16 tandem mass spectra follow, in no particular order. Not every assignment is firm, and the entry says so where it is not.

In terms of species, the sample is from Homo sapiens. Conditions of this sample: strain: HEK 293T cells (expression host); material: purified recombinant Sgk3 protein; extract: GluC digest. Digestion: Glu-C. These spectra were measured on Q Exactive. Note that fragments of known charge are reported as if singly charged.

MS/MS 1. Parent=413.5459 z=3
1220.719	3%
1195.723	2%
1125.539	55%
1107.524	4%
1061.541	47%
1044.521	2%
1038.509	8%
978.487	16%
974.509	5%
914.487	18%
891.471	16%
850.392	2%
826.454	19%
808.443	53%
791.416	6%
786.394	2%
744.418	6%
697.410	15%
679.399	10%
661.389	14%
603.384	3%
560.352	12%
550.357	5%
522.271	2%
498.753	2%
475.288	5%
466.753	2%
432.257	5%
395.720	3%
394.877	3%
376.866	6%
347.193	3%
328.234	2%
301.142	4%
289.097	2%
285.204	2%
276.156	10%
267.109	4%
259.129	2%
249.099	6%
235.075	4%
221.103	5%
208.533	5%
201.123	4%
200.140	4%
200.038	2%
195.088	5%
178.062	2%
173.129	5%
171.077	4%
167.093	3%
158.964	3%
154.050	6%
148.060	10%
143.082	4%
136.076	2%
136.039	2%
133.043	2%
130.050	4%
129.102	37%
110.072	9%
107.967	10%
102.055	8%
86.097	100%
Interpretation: ISM[+15.9949]C[+57.0215]QKKAKE, 99%
Cleavages seen: 8 of 9
Order not shown by the fragments: C4-Q5
Fragment ions: immonium L/I = 86.097 | y9 = 1125.539 | y9-CH4SO = 1061.541 | y7 = 891.471 | y1 = 148.060 | y2 = 276.156 | immonium E = 102.055 | y8 = 1038.509 | y8-CH4SO = 974.509 | y4 = 475.288 | a2 = 173.129 | y9-H2O = 1107.524 | y1-H2O = 130.050 | b2 = 201.123 | y3 = 347.193 | y5 = 603.384 | immonium C(cam) = 133.043 | KKA internal = 328.234 | y2-NH3 = 259.129

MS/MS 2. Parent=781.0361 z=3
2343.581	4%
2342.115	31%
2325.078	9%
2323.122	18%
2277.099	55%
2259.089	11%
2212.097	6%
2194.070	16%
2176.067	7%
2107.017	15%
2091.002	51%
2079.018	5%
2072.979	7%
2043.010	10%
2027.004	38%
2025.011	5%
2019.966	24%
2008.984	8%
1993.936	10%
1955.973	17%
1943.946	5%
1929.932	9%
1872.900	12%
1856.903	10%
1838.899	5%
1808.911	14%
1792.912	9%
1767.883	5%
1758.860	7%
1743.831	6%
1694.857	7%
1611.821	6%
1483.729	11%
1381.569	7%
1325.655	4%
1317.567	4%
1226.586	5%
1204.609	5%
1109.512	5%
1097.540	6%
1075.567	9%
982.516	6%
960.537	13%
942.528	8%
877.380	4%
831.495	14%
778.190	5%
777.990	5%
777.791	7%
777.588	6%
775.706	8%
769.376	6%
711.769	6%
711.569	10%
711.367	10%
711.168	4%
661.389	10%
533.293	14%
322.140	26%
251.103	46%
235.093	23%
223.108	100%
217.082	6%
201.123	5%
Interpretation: SYAFNM[+15.9949]KSAVEDEGLKGKISE with a sodium ion in place of a proton (+21.982 Da); the site is not settled, 90%
Fragment ions: a2 = 223.108 | y19 = 2091.002 | b2 = 251.103 | y19-CH4SO = 2027.004 | b3 = 322.140 | y18 = 2019.966 | y2 = 235.093 | y18-CH4SO = 1955.973 | b19 = 2107.017 | y17-CH4SO = 1808.911 | y5 = 533.293 | y8 = 831.495 | y9 = 960.537 | y17 = 1872.900 | y14 = 1483.729 | y6 = 661.389 | b19-CH4SO = 2043.010 | b18 = 1993.936 | b18-CH4SO = 1929.932 | y10 = 1075.567 | y9-H2O = 942.528 | y16-CH4SO = 1694.857 | b12 = 1381.569 | y16 = 1758.860 | y19-H2O = 2072.979 | y2-H2O = 217.082 | y15 = 1611.821 | y11 = 1226.586 | IS internal = 201.123 | a19 = 2079.018 | b12-CH4SO = 1317.567 | y12 = 1325.655

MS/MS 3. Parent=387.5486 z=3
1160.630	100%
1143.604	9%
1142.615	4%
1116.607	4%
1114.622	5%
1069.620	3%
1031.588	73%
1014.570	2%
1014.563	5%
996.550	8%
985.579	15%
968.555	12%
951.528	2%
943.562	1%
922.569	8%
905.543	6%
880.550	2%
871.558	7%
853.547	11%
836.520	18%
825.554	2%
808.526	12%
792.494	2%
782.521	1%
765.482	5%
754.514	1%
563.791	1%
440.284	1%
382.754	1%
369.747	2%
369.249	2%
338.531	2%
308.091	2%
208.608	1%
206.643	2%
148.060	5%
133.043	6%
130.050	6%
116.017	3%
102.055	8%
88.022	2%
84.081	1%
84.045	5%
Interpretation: VRRLRTAC[+57.0215]E, 99%
Cleavages seen: 3 of 8
Order not shown by the fragments: V1-R3, L4-A7
Fragment ions: p = 1160.630 | b7-NH3 = 836.520 | b7 = 853.547 | b8-NH3 = 996.550 | immonium E = 102.055 | y1-H2O = 130.050 | immonium C(cam) = 133.043 | y1 = 148.060 | b6-NH3 = 765.482 | immonium E-H2O = 84.045 | b3++ = 206.643 | a7 = 825.554 | y2 = 308.091 | b6-H2O++ = 382.754

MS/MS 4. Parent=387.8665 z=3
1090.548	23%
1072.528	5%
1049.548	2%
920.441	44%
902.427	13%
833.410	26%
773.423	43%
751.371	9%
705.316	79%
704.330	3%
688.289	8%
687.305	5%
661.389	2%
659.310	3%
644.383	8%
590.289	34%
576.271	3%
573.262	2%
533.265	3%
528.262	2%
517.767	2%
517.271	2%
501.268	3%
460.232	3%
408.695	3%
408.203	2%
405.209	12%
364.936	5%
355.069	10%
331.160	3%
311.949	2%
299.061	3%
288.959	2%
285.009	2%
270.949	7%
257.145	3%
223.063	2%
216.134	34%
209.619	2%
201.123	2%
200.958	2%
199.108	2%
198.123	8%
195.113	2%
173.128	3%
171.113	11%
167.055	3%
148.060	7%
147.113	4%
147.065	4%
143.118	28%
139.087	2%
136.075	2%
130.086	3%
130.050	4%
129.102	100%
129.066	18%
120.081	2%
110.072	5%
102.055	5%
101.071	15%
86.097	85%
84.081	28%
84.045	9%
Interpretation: AGISKN[+0.9840]GQTRE, 99%
Cleavages seen: 9 of 10
Order not shown by the fragments: T9-R10
Fragment ions: immonium L/I = 86.097 | y6 = 705.316 | y8 = 920.441 | y5 = 590.289 | SK internal = 216.134 | immonium K-NH3 = 84.081 | GI-CO internal = 143.118 | y7 = 833.410 | y10 = 1090.548 | b2 = 129.066 | a2 = 101.071 | y8-H2O = 902.427 | y3 = 405.209 | GI internal = 171.113 | immonium E-H2O = 84.045 | y6-NH3 = 688.289 | SK-H2O internal = 198.123 | y1 = 148.060 | immonium E = 102.055 | y10-H2O = 1072.528 | y6-H2O = 687.305 | y1-H2O = 130.050 | y4 = 533.265 | SKN[+0.9840] internal = 331.160 | y7-NH3++ = 408.695 | IS-CO internal = 173.128 | y7-H2O++ = 408.203 | y5-NH3 = 573.262 | IS internal = 201.123 | y9++ = 517.271

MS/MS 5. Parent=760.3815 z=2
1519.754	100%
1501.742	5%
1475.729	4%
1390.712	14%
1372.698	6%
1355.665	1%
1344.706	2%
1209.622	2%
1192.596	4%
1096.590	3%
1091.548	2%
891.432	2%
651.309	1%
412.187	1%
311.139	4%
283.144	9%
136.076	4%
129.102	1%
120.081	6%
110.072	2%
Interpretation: FYTSITRARFEE, 90%
Cleavages seen: 5 of 11
Order not shown by the fragments: F1-Y2, S4-R7, A8-R9, F10-E11
Fragment ions: p = 1519.754 | a2 = 283.144 | immonium F = 120.081 | b11 = 1372.698 | y10-NH3 = 1192.596 | immonium Y = 136.076 | b2 = 311.139 | b9 = 1096.590 | y7-NH3 = 891.432 | a11 = 1344.706 | y9-NH3 = 1091.548 | y10 = 1209.622 | y5 = 651.309 | b11-NH3 = 1355.665 | b3 = 412.187

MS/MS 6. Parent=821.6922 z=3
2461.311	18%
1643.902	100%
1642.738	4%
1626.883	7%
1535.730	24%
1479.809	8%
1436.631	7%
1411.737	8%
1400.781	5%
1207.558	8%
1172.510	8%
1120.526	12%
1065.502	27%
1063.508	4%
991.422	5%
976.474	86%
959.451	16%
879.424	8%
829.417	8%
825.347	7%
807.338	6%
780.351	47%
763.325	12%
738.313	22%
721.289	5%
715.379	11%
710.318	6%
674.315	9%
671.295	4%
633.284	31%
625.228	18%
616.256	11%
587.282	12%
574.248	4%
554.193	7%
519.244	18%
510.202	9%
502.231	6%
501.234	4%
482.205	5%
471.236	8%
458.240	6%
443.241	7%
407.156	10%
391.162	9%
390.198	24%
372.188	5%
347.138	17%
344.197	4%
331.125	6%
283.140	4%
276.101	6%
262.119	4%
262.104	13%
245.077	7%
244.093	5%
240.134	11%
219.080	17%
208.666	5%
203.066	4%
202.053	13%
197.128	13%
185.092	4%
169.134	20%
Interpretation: AM[+15.9949]QYDLSTTGGN[+0.9840]SGSPVFNEKNE, 95%
Cleavages seen: 17 of 22
Order not shown by the fragments: A1-M2, G10-N12, N22-E23
Fragment ions: y8 = 976.474 | y6 = 780.351 | y5 = 633.284 | y3 = 390.198 | b6 = 738.313 | PV-CO internal = 169.134 | b5 = 625.228 | y4 = 519.244 | b3 = 347.138 | b2 = 219.080 | y8-NH3 = 959.451 | y2 = 262.104 | PV internal = 197.128 | y6-NH3 = 763.325 | PVFNE internal = 587.282 | y10 = 1120.526 | PVFNEK internal = 715.379 | y5-NH3 = 616.256 | QYD internal = 407.156 | b6-CH4SO = 674.315 | b4 = 510.202 | FNE internal = 391.162 | y7 = 879.424 | y11 = 1207.558 | y2-NH3 = 245.077 | M[+15.9949]QYD internal = 554.193 | b7 = 825.347 | y14 = 1436.631 | M[+15.9949]Q internal = 276.101 | TGGN[+0.9840] internal = 331.125 | PVFN internal = 458.240 | b7-H2O = 807.338 | a6 = 710.318 | y3-H2O = 372.188 | b6-NH3 = 721.289 | a4 = 482.205 | y2-H2O = 244.093 | y9 = 1063.508 | PVF internal = 344.197 | b3-CH4SO = 283.140 | FN internal = 262.119 | N[+0.9840]S internal = 203.066 | y4-H2O = 501.234 | SP internal = 185.092

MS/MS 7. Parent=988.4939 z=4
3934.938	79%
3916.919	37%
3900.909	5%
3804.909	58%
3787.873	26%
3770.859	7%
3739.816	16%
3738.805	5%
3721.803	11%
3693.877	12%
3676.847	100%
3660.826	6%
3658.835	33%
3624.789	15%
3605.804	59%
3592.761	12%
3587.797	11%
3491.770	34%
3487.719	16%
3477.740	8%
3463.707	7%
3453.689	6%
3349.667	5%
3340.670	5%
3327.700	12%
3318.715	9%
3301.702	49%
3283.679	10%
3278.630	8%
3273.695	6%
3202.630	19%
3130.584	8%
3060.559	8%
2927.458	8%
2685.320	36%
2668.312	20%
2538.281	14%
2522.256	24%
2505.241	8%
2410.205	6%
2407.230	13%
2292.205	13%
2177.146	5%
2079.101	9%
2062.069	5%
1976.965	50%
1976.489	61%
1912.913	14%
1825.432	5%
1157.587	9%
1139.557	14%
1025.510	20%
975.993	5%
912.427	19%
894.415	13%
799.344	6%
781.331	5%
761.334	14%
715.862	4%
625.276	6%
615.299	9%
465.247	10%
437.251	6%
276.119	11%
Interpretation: VLDHC[+57.0215]SSILNKYDDNVKAYFKRGKAHAAVWN[+0.9840]AQE via the M+2 peak, 50%; or VLDHC[+57.0215]SSILNKYDDN[+0.9840]VKAYFKRGKAHAAVWNAQE via the M+2 peak, 30%
Fragment ions under the best match: b29 = 3301.702 | b9 = 1025.510 | b8 = 912.427 | b28 = 3202.630 | b10 = 1139.557 | b8-H2O = 894.415 | y2 = 276.119 | b29-H2O = 3283.679 | b4 = 465.247 | b26 = 3060.559 | b5 = 625.276 | b7 = 799.344 | a4 = 437.251 | a29 = 3273.695 | b7-H2O = 781.331 | b12++ = 715.862

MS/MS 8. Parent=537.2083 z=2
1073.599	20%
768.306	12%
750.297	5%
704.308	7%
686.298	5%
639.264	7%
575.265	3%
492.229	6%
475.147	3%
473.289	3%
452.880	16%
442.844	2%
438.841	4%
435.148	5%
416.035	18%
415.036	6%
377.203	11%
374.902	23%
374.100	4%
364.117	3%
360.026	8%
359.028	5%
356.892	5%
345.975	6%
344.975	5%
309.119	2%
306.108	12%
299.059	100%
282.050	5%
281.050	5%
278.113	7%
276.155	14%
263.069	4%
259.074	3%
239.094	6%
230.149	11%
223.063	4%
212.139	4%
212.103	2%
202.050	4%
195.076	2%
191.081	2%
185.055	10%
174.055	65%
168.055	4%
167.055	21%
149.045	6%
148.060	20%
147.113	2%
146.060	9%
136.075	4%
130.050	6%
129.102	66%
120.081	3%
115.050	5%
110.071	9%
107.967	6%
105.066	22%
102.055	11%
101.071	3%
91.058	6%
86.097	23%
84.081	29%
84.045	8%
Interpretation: SW[+31.9898]EM[+15.9949]DTKE, 40%
Fragment ions: immonium K-NH3 = 84.081 | y1 = 148.060 | y2 = 276.155 | y6 = 768.306 | b2 = 306.108 | y3 = 377.203 | immonium E = 102.055 | immonium E-H2O = 84.045 | a2 = 278.113 | y5 = 639.264 | y6-CH4SO = 704.308 | y1-H2O = 130.050 | y4 = 492.229 | y6-H2O = 750.297 | b3 = 435.148 | y5-CH4SO = 575.265

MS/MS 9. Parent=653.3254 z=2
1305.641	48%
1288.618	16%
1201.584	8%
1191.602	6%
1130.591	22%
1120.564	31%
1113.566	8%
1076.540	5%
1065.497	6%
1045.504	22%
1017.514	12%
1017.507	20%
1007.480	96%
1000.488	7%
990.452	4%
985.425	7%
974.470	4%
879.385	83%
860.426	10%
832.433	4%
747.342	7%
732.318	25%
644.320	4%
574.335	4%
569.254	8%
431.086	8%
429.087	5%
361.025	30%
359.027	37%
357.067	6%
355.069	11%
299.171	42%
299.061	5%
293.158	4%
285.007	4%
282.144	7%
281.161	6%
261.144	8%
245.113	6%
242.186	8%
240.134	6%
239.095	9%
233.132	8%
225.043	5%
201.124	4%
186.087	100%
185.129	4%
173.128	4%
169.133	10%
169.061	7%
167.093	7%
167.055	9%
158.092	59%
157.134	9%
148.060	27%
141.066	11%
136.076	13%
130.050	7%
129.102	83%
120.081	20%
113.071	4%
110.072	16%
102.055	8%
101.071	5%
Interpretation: no confident match

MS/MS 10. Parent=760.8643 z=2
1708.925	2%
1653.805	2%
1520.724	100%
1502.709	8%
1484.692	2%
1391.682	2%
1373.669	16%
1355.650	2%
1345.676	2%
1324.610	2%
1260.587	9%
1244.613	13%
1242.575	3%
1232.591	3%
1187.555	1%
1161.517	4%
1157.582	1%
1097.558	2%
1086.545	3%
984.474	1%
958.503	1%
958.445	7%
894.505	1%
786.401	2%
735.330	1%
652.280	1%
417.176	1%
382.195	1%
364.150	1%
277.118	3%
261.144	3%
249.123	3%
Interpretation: FESAKGDFEKVLE with a sodium ion in place of a proton (+21.982 Da); the site is not settled, 90%
Fragment ions: p = 1520.724 | b12 = 1373.669 | y11 = 1244.613 | b11 = 1260.587 | y8 = 958.445 | b10 = 1161.517 | y9 = 1086.545 | b11-H2O = 1242.575 | a11 = 1232.591 | a2 = 249.123 | b2 = 277.118 | y2 = 261.144 | a12 = 1345.676 | b12-H2O = 1355.650 | y6 = 786.401 | b3 = 364.150 | y10 = 1157.582 | b4-H2O = 417.176 | b7 = 735.330

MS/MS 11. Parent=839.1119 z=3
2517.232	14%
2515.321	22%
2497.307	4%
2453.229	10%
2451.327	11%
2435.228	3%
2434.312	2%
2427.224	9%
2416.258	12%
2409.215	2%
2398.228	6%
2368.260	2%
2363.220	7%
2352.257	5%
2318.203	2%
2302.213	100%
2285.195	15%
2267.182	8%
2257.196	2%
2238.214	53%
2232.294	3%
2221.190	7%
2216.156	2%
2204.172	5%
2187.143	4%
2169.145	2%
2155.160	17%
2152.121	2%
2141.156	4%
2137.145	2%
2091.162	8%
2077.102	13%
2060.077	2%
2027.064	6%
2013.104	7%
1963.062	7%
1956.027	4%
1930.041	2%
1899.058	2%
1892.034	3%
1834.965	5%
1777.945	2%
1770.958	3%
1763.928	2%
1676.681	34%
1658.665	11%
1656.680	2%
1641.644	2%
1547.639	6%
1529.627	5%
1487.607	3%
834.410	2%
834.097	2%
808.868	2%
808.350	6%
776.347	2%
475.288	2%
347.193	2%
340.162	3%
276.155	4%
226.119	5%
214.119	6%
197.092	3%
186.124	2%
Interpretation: VNPQNKAARLQISM[+15.9949]C[+57.0215]QK[+57.0215]KAKE, 55%; or VNPQNK[+57.0215]AARLQISM[+15.9949]C[+57.0215]QKKAKE, 5%
Fragment ions under the best match: y19 = 2302.213 | y19-CH4SO = 2238.214 | p = 2515.321 | y19-NH3 = 2285.195 | y17 = 2077.102 | y20 = 2416.258 | y16 = 1963.062 | y17-CH4SO = 2013.104 | y20-H2O = 2398.228 | b2 = 214.119 | y15 = 1834.965 | y20-CH4SO = 2352.257 | y18-H2O = 2187.143 | a18 = 2141.156 | y2 = 276.155 | y15-CH4SO = 1770.958 | b2-NH3 = 197.092 | NPQ internal = 340.162 | b20 = 2368.260 | y16-CH4SO = 1899.058 | y14 = 1763.928 | y3 = 347.193 | y17-NH3 = 2060.077 | b18 = 2169.145 | b18-NH3 = 2152.121 | y4 = 475.288 | a2 = 186.124

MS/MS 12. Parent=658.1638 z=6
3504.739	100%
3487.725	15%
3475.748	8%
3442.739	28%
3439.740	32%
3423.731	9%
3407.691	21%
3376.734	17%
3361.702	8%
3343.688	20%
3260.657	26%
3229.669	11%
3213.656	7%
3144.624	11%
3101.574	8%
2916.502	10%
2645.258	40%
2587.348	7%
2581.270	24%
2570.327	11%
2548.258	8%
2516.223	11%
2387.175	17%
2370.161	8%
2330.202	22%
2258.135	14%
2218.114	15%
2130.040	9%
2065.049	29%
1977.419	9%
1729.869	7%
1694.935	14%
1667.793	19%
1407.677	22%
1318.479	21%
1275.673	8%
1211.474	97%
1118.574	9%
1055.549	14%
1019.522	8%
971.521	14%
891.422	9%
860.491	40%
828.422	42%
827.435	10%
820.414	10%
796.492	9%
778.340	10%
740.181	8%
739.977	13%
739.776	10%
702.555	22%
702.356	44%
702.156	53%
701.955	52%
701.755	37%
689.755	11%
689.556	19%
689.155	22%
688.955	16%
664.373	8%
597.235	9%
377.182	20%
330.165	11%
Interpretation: SYAFNMKATVEDEKLQGK[+42.0470]INDEDKQKILDKC[+57.0215]NE, 15%; or SYAFNMK[+42.0470]ATVEDEKLQGKINDEDKQKILDKC[+57.0215]NE, 5%; or SYAFNMKATVEDEK[+42.0470]LQGKINDEDKQKILDKC[+57.0215]NE, 5%
Fragment ions under the best match: b18-H2O = 2065.049 | y19 = 2330.202 | y28-H2O = 3343.688 | b29-H2O = 3376.734 | TVE internal = 330.165 | y21-NH3 = 2570.327 | y6 = 778.340 | y7 = 891.422 | y10 = 1275.673 | y8 = 1019.522 | y28 = 3361.702 | y29 = 3475.748 | y21 = 2587.348 | y29-NH3++ = 1729.869 | y27-NH3 = 3213.656

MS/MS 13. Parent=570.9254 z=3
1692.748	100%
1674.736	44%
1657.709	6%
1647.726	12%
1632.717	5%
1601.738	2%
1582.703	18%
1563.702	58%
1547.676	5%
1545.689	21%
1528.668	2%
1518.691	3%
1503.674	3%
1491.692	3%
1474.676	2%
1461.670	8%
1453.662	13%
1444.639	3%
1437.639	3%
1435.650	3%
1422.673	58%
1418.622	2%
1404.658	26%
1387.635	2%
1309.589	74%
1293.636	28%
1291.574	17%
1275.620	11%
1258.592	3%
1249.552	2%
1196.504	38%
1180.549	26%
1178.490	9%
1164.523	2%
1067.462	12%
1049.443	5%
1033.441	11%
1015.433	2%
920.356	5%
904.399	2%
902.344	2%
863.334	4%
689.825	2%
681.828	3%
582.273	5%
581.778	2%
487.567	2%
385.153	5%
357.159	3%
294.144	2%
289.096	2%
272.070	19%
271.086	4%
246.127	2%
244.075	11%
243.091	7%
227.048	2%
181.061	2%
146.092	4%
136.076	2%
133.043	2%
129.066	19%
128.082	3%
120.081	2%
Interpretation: QC[+57.0215]ILYLGPRYGFGE plus a calcium ion in place of two protons (+37.947 Da), site not determined, 90%
Fragment ions: y11 = 1309.589 | y12 = 1422.673 | y10 = 1196.504 | y12-H2O = 1404.658 | b2-NH3 = 272.070 | y13 = 1582.703 | y11-H2O = 1291.574 | y9 = 1033.441 | y10-H2O = 1178.490 | b3-NH3 = 385.153 | y8 = 920.356 | b2-H2O = 271.086 | y7 = 863.334 | y9-H2O = 1015.433 | immonium F = 120.081 | b2 = 289.096 | immonium Y = 136.076 | immonium C(cam) = 133.043 | y8-H2O = 902.344

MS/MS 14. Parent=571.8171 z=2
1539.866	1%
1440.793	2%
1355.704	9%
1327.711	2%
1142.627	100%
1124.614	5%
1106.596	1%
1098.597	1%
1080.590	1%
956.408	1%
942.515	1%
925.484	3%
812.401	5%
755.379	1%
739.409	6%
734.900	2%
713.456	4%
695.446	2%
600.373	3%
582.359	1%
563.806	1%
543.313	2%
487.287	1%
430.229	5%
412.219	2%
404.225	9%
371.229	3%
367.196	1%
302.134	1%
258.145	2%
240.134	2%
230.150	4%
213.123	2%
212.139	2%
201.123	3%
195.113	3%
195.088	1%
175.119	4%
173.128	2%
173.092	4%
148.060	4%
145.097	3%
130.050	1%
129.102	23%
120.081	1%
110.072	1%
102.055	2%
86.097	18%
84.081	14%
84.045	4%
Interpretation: LSLGPRDAGTR, 85%
Cleavages seen: 4 of 10
Order not shown by the fragments: L1-S2, L3-G4, P5-D7, A8-T10
Fragment ions: p = 1142.627 | immonium L/I = 86.097 | y4 = 404.225 | b7 = 739.409 | y8-NH3 = 812.401 | y1 = 175.119 | y9-NH3 = 925.484 | b4 = 371.229 | b2 = 201.123 | a2 = 173.128 | y7-NH3 = 755.379 | y9 = 942.515

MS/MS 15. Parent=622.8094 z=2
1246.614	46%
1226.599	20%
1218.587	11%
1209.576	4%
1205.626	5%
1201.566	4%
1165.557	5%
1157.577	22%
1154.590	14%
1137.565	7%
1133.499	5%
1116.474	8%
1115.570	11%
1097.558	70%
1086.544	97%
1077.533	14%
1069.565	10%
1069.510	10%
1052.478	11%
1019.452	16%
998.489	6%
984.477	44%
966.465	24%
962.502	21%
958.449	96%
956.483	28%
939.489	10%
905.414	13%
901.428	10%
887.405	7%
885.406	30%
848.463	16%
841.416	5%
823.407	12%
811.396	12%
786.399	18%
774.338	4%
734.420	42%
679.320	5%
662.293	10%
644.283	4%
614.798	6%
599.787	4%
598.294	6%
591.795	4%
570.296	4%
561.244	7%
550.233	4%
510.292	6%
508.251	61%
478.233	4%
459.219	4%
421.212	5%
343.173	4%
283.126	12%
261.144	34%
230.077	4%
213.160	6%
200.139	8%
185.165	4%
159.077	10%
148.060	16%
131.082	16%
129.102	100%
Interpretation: SAKGDFEKVLE with a sodium ion in place of a proton (+21.982 Da); the site is not settled, 90%
Fragment ions: y9 = 1086.544 | y8 = 958.449 | b10 = 1097.558 | b9 = 984.477 | y2 = 261.144 | b8 = 885.406 | a9 = 956.483 | b9-H2O = 966.465 | y10 = 1157.577 | y6 = 786.399 | a2 = 131.082 | y1 = 148.060 | a10 = 1069.565 | b2 = 159.077 | y9-NH3 = 1069.510 | y7 = 901.428 | AK internal = 200.139 | VL internal = 213.160 | VL-CO internal = 185.165 | b5 = 459.219

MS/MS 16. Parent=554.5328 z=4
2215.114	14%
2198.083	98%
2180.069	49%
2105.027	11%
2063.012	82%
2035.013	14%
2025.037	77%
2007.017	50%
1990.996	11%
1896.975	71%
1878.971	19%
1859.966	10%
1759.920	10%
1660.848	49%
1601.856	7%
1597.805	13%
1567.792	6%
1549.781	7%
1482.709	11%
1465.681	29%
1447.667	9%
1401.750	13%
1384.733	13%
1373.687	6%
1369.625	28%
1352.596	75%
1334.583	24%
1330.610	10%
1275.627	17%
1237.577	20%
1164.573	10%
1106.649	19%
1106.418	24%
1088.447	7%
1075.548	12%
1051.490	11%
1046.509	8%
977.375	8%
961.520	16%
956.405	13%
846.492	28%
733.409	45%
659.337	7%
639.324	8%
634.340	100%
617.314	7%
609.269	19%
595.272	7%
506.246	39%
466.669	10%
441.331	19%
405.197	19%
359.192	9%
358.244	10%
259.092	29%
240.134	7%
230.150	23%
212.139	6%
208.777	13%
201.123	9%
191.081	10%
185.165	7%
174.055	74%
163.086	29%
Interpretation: W[+3.9949]QHRAKEAQDDLVKTKEE, 90%
Cleavages seen: 9 of 17
Order not shown by the fragments: R4-D10, K16-E18
Fragment ions: y5 = 634.340 | y17 = 2025.037 | b11-NH3 = 1352.596 | y16 = 1896.975 | y17-H2O = 2007.017 | y6 = 733.409 | y4 = 506.246 | y2-H2O = 259.092 | b12-NH3 = 1465.681 | a1 = 163.086 | b11 = 1369.625 | y7 = 846.492 | KT internal = 230.150 | b10-NH3 = 1237.577 | y16-H2O = 1878.971 | y3 = 405.197 | y8 = 961.520 | p = 2215.114 | b12 = 1482.709 | y15 = 1759.920 | KTK internal = 358.244 | TKE internal = 359.192 | b4-NH3 = 595.272 | y5-NH3 = 617.314 | KT-H2O internal = 212.139